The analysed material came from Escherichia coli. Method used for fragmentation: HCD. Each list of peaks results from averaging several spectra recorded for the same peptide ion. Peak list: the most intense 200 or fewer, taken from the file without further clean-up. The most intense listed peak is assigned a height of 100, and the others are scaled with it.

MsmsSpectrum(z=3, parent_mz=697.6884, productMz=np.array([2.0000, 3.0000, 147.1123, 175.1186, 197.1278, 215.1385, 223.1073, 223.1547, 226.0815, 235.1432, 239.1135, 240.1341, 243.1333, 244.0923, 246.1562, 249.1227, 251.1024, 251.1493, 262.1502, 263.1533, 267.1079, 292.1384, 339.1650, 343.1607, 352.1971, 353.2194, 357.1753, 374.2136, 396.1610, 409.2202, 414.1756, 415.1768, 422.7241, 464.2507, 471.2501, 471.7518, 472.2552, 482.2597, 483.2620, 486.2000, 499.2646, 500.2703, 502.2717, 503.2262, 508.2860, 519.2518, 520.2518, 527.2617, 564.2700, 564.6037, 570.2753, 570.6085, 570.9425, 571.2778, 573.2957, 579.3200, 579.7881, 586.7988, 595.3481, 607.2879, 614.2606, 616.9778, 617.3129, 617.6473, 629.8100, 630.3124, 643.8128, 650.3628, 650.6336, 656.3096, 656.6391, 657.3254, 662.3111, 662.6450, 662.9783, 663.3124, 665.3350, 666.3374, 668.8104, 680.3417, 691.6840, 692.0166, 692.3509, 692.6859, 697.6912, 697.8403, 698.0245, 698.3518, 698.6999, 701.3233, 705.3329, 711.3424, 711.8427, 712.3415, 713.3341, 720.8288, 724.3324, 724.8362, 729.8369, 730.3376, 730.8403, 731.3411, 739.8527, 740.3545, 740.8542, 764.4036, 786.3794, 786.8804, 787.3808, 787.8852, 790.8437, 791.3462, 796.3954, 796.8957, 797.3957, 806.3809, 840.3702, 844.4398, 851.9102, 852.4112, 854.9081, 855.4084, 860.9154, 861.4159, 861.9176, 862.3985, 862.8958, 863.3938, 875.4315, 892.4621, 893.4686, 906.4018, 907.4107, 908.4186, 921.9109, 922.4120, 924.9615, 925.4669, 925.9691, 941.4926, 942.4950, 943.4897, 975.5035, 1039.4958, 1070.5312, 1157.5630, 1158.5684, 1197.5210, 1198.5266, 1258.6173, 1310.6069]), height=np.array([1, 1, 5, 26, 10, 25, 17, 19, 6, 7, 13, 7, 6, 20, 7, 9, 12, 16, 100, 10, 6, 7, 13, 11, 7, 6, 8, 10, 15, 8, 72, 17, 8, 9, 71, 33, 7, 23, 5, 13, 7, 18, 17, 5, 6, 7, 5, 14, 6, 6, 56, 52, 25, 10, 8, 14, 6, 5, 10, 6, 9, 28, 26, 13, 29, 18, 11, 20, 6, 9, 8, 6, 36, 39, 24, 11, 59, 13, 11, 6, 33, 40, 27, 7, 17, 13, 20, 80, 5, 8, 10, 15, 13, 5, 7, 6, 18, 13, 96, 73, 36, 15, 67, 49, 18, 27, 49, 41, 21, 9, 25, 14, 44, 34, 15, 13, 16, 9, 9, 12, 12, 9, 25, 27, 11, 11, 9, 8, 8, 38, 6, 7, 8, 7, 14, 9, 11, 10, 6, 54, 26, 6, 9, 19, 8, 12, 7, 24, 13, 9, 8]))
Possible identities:
1) ELKELGYTSEPH(cam)AAVAYR - 99%
Modifications: carbamidomethylation on H12; Molecular formula: C93H143N25O30; Calculated monoisotopic mass: 2090.0433 Da; Intensity explained: 39%
Fragment annotation: [(175.1186, "y_1"), (215.1385, "a_2"), (243.1333, "b_2"), (353.2194, "b_3-H2O"), (409.2202, "y_3"), (415.1768, "internal TSEP"), (422.7241, "y_7^2"), (471.2501, "y_8^2"), (471.7518, "y_8^2+i"), (472.2552, "y_8^2+2i"), (482.2597, "b_4-H2O"), (483.2620, "b_4-H2O+i"), (500.2703, "b_4"), (508.2860, "y_4"), (527.2617, "y_9-NH3^2"), (579.3200, "y_5"), (595.3481, "b_5-H2O"), (616.9778, "y_16^3"), (617.3129, "y_16^3+i"), (617.6473, "y_16^3+2i"), (629.8100, "y_11^2"), (630.3124, "y_11^2+i"), (650.3628, "y_6"), (691.6840, "p-H2O^3"), (692.0166, "p-H2O^3+i"), (692.3509, "p-H2O^3+2i"), (692.6859, "p-H2O^3+3i"), (697.6912, "p^3"), (698.0245, "p^3+i"), (711.3424, "y_12^2"), (711.8427, "y_12^2+i"), (712.3415, "y_12^2+2i"), (739.8527, "y_13^2"), (740.3545, "y_13^2+i"), (740.8542, "y_13^2+2i"), (796.3954, "y_14^2"), (796.8957, "y_14^2+i"), (797.3957, "y_14^2+2i"), (844.4398, "y_7"), (851.9102, "y_15-H2O^2"), (852.4112, "y_15-H2O^2+i"), (860.9154, "y_15^2"), (861.4159, "y_15^2+i"), (861.9176, "y_15^2+2i"), (924.9615, "y_16^2"), (925.4669, "y_16^2+i"), (925.9691, "y_16^2+2i"), (941.4926, "y_8"), (942.4950, "y_8+i"), (943.4897, "y_8+2i"), (1070.5312, "y_9"), (1157.5630, "y_10"), (1158.5684, "y_10+i"), (1258.6173, "y_11")]